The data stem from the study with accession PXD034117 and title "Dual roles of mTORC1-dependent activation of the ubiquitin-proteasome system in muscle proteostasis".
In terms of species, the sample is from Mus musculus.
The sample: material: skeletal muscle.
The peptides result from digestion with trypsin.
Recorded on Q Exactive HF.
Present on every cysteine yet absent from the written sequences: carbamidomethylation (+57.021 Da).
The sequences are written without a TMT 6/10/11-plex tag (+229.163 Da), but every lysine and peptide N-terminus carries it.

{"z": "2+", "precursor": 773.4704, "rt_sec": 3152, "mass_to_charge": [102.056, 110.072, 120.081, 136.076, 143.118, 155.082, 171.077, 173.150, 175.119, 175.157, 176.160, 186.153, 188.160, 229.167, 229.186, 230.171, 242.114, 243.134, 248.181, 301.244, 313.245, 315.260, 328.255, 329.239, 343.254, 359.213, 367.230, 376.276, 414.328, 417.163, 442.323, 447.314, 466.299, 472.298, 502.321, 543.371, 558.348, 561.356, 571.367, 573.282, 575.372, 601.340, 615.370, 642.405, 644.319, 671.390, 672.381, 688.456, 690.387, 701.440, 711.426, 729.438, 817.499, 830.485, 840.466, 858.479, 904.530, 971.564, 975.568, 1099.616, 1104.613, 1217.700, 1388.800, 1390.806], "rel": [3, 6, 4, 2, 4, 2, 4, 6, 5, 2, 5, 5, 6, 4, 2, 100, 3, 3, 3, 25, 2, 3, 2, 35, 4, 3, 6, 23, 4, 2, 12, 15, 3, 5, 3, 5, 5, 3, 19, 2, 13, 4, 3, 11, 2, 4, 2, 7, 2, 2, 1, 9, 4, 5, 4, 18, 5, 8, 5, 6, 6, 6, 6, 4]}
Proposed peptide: VIEASEIQAK 0.99
Elemental formula: C63[13C]8H122N14[15N]2O21; Explained intensity: 74%; Bond coverage: 9 of 9; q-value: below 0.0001; Observed mass: 1544.926 Da
Assignments: 102.056 = imm. E | 230.171 = intact tag | 243.134 = int. IE | 301.244 = a1 | 329.239 = b1 | 376.276 = y1 | 414.328 = a2 | 417.163 = int. EASE | 442.323 = b2 | 447.314 = y2 | 543.371 = a3 | 558.348 = y3-NH3 | 571.367 = b3 | 575.372 = y3 | 642.405 = b4 | 688.456 = y4 | 701.440 = a5 | 711.426 = b5-H2O | 729.438 = b5 | 817.499 = y5 | 830.485 = a6 | 840.466 = b6-H2O | 858.479 = b6 | 904.530 = y6 | 971.564 = b7 | 975.568 = y7 | 1099.616 = b8 | 1104.613 = y8 | 1217.700 = y9